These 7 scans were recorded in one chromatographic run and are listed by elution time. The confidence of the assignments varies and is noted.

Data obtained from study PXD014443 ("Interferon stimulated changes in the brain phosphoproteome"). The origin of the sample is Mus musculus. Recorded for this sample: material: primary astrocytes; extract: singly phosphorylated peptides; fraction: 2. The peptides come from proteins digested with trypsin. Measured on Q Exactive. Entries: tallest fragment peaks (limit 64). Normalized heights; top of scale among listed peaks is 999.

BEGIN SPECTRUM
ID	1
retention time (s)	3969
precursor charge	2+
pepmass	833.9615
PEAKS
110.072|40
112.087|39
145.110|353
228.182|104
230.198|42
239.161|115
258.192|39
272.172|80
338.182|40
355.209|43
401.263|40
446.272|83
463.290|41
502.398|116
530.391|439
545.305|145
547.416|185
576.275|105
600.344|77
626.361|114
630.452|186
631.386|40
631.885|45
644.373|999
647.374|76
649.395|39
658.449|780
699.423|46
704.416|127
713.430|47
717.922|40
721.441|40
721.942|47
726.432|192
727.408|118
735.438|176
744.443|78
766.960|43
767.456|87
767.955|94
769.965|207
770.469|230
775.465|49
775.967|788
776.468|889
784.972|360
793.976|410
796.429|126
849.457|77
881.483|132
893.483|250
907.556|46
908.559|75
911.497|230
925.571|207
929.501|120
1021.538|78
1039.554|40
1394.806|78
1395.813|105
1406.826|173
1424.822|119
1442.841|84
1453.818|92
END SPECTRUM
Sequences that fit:
#1 (+144.10)-LK(+144.10)QPST(+79.97)PTRTAV (0.98)
Calculated monoisotopic mass: 1665.9059 Da | Neutral mass: 1665.908 Da | Order not fixed by the main ion series: P4-T6, P7-T8, R9-V12
Assigned peaks: [(112.087, "imm(R-NH3)"), (145.110, "intact tag"), (230.198, "a1"), (258.192, "b1"), (355.209, "internal PTR"), (446.272, "y4"), (463.290, "b6-H3PO4²⁺"), (502.398, "a2"), (530.391, "b2"), (626.361, "y6-H2O"), (630.452, "a3"), (644.373, "y6"), (658.449, "b3"), (726.432, "b11-H3PO4²⁺"), (727.408, "y7-H3PO4"), (784.972, "parent-H3PO4²⁺"), (911.497, "y9-H3PO4"), (925.571, "b6-H3PO4"), (1039.554, "y10-H3PO4")]

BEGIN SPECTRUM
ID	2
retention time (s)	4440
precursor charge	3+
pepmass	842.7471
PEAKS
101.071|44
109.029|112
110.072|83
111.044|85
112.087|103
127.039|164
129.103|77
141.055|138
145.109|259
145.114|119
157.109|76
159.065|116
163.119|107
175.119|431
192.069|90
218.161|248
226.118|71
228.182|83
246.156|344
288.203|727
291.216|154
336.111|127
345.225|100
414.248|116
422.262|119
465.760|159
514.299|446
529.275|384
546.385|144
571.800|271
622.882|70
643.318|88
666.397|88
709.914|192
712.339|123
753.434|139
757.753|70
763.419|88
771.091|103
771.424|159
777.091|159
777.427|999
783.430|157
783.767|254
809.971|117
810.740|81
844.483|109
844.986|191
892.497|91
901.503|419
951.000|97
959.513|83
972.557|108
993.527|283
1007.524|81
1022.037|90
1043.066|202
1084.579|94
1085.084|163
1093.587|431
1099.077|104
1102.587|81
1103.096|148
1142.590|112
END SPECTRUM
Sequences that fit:
#1 (+144.10)-TVS(+79.97)DNS(+79.97)LSSSK(+144.10)EGK(+144.10)PELR (0.98)
Calculated monoisotopic mass: 2525.2141 Da | Neutral mass: 2525.219 Da | Order not fixed by the main ion series: S3-S6, G13-K14, P15-E16
Assigned peaks: [(112.087, "imm(R-NH3)"), (145.109, "intact tag"), (157.109, "y1-H2O"), (175.119, "y1"), (218.161, "a1"), (246.156, "b1"), (288.203, "y2"), (345.225, "b2"), (414.248, "b3-H3PO4"), (422.262, "y6²⁺"), (514.299, "y4"), (529.275, "b4-H3PO4"), (622.882, "y8²⁺"), (643.318, "b5-H3PO4"), (666.397, "y9²⁺"), (709.914, "y10²⁺"), (753.434, "y11²⁺"), (809.971, "y12²⁺"), (844.483, "y13-H3PO4²⁺"), (844.986, "y13-H3PO4²⁺ iso1"), (901.503, "y14-H3PO4²⁺"), (972.557, "y7")]

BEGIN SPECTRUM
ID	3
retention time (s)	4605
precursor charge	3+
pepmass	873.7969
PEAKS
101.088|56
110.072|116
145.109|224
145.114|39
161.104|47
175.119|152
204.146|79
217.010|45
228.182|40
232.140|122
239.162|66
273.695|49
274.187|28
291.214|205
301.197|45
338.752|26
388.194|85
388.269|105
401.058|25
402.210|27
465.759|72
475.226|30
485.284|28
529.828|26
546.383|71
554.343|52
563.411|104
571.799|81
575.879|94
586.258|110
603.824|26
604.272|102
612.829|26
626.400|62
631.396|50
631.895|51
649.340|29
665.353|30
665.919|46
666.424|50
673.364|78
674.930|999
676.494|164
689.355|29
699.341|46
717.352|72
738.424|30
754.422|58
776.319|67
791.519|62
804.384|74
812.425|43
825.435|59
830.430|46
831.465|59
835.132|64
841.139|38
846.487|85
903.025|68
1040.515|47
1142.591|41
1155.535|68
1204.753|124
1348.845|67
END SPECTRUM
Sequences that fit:
#1 (+144.10)-SSS(+79.97)SEILGGNDPTSK(+144.10)DIK(+144.10)K(+144.10) (0.45)
#2 (+144.10)-SSSS(+79.97)EILGGNDPTSK(+144.10)DIK(+144.10)K(+144.10) (0.30)
#3 (+144.10)-SS(+79.97)SSEILGGNDPTSK(+144.10)DIK(+144.10)K(+144.10) (0.20)
The fragments leave the site open.
Neutral mass: 2618.369 Da
Assigned peaks (top candidate): [(145.109, "intact tag"), (204.146, "a1"), (232.140, "b1"), (273.695, "y2-NH3²⁺"), (274.187, "y1-NH3"), (291.214, "y1"), (338.752, "y3²⁺"), (388.194, "b3-H3PO4"), (475.226, "b4-H3PO4"), (546.383, "y2-NH3"), (563.411, "y2"), (575.879, "y6²⁺"), (604.272, "b5-H3PO4"), (626.400, "y7²⁺"), (665.919, "y8-H2O²⁺"), (666.424, "y8-NH3²⁺"), (673.364, "internal PTSK(+144.10)D"), (674.930, "y8²⁺"), (676.494, "y3"), (717.352, "b6-H3PO4"), (791.519, "y4"), (830.430, "b7-H3PO4"), (841.139, "parent-H3PO4³⁺"), (846.487, "y12²⁺"), (903.025, "y13²⁺"), (1142.591, "y17-NH3²⁺"), (1348.845, "y8")]

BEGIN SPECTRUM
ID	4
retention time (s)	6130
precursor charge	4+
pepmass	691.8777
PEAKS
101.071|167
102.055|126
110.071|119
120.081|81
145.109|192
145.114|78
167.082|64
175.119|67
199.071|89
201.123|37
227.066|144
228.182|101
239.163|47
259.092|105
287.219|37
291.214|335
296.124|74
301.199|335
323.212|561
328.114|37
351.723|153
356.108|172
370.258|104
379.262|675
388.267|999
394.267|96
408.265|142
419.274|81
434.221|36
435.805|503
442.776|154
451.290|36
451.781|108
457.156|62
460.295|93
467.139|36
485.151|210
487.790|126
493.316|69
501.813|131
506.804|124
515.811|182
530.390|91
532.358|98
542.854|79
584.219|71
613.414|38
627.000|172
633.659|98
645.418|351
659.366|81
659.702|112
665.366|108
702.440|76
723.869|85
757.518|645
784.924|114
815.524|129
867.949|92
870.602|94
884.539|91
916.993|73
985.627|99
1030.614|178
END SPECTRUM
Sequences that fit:
#1 (+144.10)-LK(+144.10)NGLSQPS(+79.97)EEEVDIPK(+144.10)PK(+144.10) (0.75)
#2 (+144.10)-LK(+144.10)NGLS(+79.97)QPSEEEVDIPK(+144.10)PK(+144.10) (0.15)
The fragments leave the site open.
Neutral mass: 2763.482 Da
Assigned peaks (top candidate): [(101.071, "imm(Q)"), (102.055, "imm(E)"), (145.109, "intact tag"), (291.214, "y1"), (370.258, "y2-H2O"), (379.262, "y4²⁺"), (388.267, "y2"), (435.805, "y5²⁺"), (442.776, "b6-NH3²⁺"), (451.290, "b6²⁺"), (493.316, "y6²⁺"), (506.804, "b7-NH3²⁺"), (530.390, "b2"), (542.854, "y7²⁺"), (757.518, "y4"), (870.602, "y5"), (884.539, "b6-NH3"), (985.627, "y6")]

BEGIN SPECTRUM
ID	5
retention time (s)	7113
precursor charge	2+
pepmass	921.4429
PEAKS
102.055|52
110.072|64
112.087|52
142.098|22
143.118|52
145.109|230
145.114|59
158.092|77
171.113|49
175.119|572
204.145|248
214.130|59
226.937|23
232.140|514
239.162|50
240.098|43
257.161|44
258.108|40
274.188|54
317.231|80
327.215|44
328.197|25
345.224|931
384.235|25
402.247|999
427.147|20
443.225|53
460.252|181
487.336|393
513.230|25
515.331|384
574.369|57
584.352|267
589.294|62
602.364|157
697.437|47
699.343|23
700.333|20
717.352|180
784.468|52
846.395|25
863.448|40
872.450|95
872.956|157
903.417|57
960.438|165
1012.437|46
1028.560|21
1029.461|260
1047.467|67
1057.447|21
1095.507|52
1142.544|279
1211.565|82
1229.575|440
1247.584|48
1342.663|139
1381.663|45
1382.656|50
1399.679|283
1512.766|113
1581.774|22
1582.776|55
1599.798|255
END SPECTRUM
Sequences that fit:
#1 (+144.10)-SLGLSLS(+79.97)GGEQEDAVR (0.99)
Calculated monoisotopic mass: 1840.8690 Da | Neutral mass: 1840.871 Da | Order not fixed by the main ion series: L6-S7, D13-A14
Assigned peaks: [(102.055, "imm(E)"), (112.087, "imm(R-NH3)"), (143.118, "internal LG-CO"), (145.109, "intact tag"), (158.092, "y1-NH3"), (171.113, "internal LG"), (175.119, "y1"), (204.145, "a1"), (232.140, "b1"), (240.098, "internal EQ-H2O"), (257.161, "y2-NH3"), (258.108, "internal EQ"), (274.188, "y2"), (317.231, "a2"), (327.215, "b2-H2O"), (328.197, "y3-NH3"), (345.224, "b2"), (384.235, "b3-H2O"), (402.247, "b3"), (443.225, "y4-NH3"), (460.252, "y4"), (487.336, "a4"), (515.331, "b4"), (574.369, "a5"), (584.352, "b5-H2O"), (589.294, "y5"), (602.364, "b5"), (697.437, "b6-H2O"), (699.343, "y6-H2O"), (717.352, "y6"), (784.468, "b7-H3PO4"), (846.395, "y7"), (872.450, "parent-H3PO4²⁺"), (872.956, "parent-H3PO4²⁺ iso1"), (903.417, "y8"), (960.438, "y9"), (1029.461, "y10-H3PO4"), (1142.544, "y11-H3PO4"), (1229.575, "y12-H3PO4"), (1342.663, "y13-H3PO4"), (1399.679, "b13-H3PO4"), (1512.766, "y15-H3PO4")]

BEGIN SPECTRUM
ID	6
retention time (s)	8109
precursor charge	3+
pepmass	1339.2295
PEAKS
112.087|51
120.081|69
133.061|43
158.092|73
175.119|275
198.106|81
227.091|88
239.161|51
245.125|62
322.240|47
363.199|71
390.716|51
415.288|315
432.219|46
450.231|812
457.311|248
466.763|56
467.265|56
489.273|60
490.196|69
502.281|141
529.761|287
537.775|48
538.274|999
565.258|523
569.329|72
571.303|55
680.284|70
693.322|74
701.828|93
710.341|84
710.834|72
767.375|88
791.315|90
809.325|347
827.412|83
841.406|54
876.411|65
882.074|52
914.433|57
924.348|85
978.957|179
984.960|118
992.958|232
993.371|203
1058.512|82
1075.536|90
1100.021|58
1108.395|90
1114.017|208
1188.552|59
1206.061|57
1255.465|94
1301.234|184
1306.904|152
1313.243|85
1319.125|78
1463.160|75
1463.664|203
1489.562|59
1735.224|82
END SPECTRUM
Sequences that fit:
#1 (+144.10)-RREPGGYDSSSTLMSSELETTSFFDS(+79.97)DEDDSTSR (0.90)
Calculated monoisotopic mass: 4014.6708 Da | Neutral mass: 4014.667 Da | Order not fixed by the main ion series: R1-R2, E3-D8, S9-M14, S15-E17, L18-E19, T20-D25, T32-S33
Assigned peaks: [(112.087, "imm(R-NH3)"), (120.081, "imm(F)"), (158.092, "y1-NH3"), (175.119, "y1"), (245.125, "y2-NH3"), (363.199, "y3"), (390.716, "b6-NH3²⁺"), (432.219, "y4-H2O"), (450.231, "y4"), (457.311, "b2"), (529.761, "b8-NH3²⁺"), (538.274, "b8²⁺"), (565.258, "y5"), (569.329, "b3-NH3"), (680.284, "y6"), (710.341, "b12-H2O²⁺"), (710.834, "b12-NH3²⁺"), (767.375, "b13-NH3²⁺"), (791.315, "y7-H2O"), (809.325, "y7"), (841.406, "b14²⁺"), (876.411, "b15-NH3²⁺"), (924.348, "y8"), (992.958, "b17²⁺"), (993.371, "y9-H3PO4"), (1058.512, "b8-NH3"), (1075.536, "b8"), (1108.395, "y10-H3PO4"), (1114.017, "b19²⁺"), (1206.061, "b21-H2O²⁺"), (1255.465, "y11-H3PO4"), (1463.160, "b25²⁺"), (1463.664, "b25²⁺ iso1"), (1489.562, "y13-H3PO4")]

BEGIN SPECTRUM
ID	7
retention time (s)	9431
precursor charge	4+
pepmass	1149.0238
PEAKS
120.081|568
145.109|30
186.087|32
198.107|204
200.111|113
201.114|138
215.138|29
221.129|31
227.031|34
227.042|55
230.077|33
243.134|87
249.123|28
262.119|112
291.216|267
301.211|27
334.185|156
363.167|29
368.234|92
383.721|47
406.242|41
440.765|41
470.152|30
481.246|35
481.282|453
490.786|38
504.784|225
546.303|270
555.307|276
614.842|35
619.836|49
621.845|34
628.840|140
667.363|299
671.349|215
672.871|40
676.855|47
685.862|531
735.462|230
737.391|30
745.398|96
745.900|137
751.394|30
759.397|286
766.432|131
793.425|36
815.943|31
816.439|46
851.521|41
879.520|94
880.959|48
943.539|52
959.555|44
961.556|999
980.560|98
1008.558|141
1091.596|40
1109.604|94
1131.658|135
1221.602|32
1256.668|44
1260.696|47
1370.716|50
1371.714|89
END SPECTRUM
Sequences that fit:
#1 (+144.10)-RPPGDVLETFNFLENADDS(+79.97)DEEENDM(+15.99)IEGIPEGK(+144.10)DK(+144.10) (0.90)
Calculated monoisotopic mass: 4592.0791 Da | Neutral mass: 4592.066 Da | Order not fixed by the main ion series: P2-D5, E14-I27, G29-I30, P31-E32, G33-K34
Assigned peaks: [(120.081, "imm(F)"), (145.109, "intact tag"), (186.087, "internal NA"), (215.138, "internal LE-CO"), (221.129, "internal TF-CO"), (230.077, "internal ND"), (243.134, "internal LE"), (249.123, "internal TF"), (262.119, "internal FN"), (291.216, "y1"), (301.211, "b1"), (334.185, "b5²⁺"), (363.167, "internal TFN"), (368.234, "y4²⁺"), (383.721, "b6²⁺"), (406.242, "y2"), (481.282, "y6²⁺"), (504.784, "b8²⁺"), (546.303, "b9-H2O²⁺"), (555.307, "b9²⁺"), (619.836, "b10-H2O²⁺"), (621.845, "y9-H2O²⁺"), (628.840, "b10²⁺"), (667.363, "b5"), (671.349, "internal PEGK(+144.10)D"), (676.855, "b11-H2O²⁺"), (685.862, "b11²⁺"), (735.462, "y4"), (759.397, "b12²⁺"), (766.432, "b6"), (815.943, "b13²⁺"), (816.439, "b13²⁺ iso1"), (851.521, "a7"), (879.520, "b7"), (943.539, "y6-H2O"), (961.556, "y6"), (980.560, "a8"), (1008.558, "b8"), (1091.596, "b9-H2O"), (1109.604, "b9"), (1131.658, "y8"), (1256.668, "b10"), (1260.696, "y9"), (1370.716, "b11")]